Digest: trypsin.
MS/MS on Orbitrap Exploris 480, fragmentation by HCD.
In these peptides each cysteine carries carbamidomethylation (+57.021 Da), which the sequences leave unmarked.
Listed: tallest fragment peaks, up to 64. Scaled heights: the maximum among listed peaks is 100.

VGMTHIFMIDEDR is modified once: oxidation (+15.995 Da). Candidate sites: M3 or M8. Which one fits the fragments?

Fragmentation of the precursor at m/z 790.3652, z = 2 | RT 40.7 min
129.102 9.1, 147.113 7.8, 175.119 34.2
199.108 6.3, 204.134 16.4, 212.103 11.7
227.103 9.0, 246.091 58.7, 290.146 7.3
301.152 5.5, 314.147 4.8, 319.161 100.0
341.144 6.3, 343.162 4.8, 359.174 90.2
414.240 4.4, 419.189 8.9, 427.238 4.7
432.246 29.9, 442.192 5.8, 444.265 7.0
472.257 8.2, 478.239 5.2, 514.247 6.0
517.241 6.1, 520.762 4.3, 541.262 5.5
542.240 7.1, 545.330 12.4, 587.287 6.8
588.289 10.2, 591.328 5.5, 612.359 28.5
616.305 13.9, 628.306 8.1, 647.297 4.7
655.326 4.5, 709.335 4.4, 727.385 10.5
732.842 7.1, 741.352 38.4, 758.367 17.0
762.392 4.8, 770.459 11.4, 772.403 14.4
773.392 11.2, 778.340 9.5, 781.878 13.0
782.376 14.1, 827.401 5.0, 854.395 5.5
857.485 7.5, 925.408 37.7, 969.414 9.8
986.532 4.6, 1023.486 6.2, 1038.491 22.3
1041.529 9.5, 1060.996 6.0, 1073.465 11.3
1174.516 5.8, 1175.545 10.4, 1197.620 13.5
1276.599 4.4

VGM(ox)THIFMIDEDR, with M3 as the site. The observation of y7 at 925.408, y8 at 1038.491 and y9 at 1175.545 is consistent with M3 and inconsistent with M8.

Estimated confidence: near certain, 99%
Matched peaks:
  175.119 y1 +R
  290.146 y2 +D
  419.189 y3 +E
  647.297 y5 +ID
  778.340 y6 +M
  925.408 y7 +F
  1038.491 y8 +I
  1175.545 y9 +H
  1276.599 y10 +T
  542.240 b5
  655.326 b6 +I
  478.239 b5-CH4SO
  591.328 b6-CH4SO
  319.161 b6-H2O^2
  129.102 a2
  514.247 a5
  758.367 prec-CH4SO^2